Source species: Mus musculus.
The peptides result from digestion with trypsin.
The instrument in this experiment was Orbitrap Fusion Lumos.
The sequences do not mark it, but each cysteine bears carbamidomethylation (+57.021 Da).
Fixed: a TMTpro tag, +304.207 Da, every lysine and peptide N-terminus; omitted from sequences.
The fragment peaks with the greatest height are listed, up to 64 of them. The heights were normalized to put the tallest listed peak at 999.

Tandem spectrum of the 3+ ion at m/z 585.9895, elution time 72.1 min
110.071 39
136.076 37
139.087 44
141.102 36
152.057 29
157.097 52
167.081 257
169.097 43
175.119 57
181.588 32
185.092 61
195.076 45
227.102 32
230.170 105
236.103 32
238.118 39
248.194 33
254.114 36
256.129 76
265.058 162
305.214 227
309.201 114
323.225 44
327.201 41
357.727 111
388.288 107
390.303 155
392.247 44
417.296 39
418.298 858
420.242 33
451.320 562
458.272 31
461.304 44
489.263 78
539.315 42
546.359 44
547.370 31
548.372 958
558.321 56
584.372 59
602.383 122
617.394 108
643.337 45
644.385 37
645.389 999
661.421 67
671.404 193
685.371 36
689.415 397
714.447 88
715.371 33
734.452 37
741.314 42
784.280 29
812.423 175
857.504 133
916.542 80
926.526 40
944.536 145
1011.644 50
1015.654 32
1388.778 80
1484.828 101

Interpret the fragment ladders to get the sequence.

The precursor's neutral mass is 1754.947 Da, given m/z 585.9895 and charge 3+.

y series, read from the C-terminus, beginning at water plus a proton (19.018):
y1 451.320: +432.302 = K(+304.21)
y2 548.372: +97.052 = P
y3 715.371: +166.999 = S(+79.97)
y4 812.423: +97.052 = P
Intact peptide (MH+) less the final y ion: 943.53 = an unresolved gap

With a proton (1.007) as the starting point, the b ladder from the N-terminus reads:
b1 418.298: +417.291 = L/I with the terminal +304.21
b3 602.383: +184.085 = possibly P + S (order not shown)
b4 689.415: +87.032 = S
b6 857.504: +168.089 = possibly A + P (order not shown)
b7 944.536: +87.032 = S

Result: L[184.085]S[168.089]SPS[+79.9663]PK, incomplete where a mass is shown. Each L may be isoleucine.

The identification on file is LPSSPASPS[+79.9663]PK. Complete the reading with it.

184.085 = PS (calculated 184.085)
168.089 = PA (calculated 168.090)
Whole peptide: calculated 1754.946 Da, measured 1754.947.

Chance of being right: 0.99
Fragment annotation: y1 at 451.32, y2 at 548.37, y3 at 715.37, y4 at 812.42, b1 at 418.30, b3 at 602.38, b4 at 689.42, b6 at 857.50, b7 at 944.54, y3-98 at 617.39, y3-98^2 at 309.20, y4-98 at 714.45, y4-98^2 at 357.73, b3-18 at 584.37, b4-18 at 671.40, b7-18 at 926.53, a1 at 390.30, a4 at 661.42, a7 at 916.54, PA-28 internal at 141.10, PS-28 internal at 157.10, PS-18 internal at 167.08, PA internal at 169.10, PS internal at 185.09, SPA-18 internal at 238.12, SPA internal at 256.13, PS[+79.9663] internal at 265.06, cleaved tag at 305.21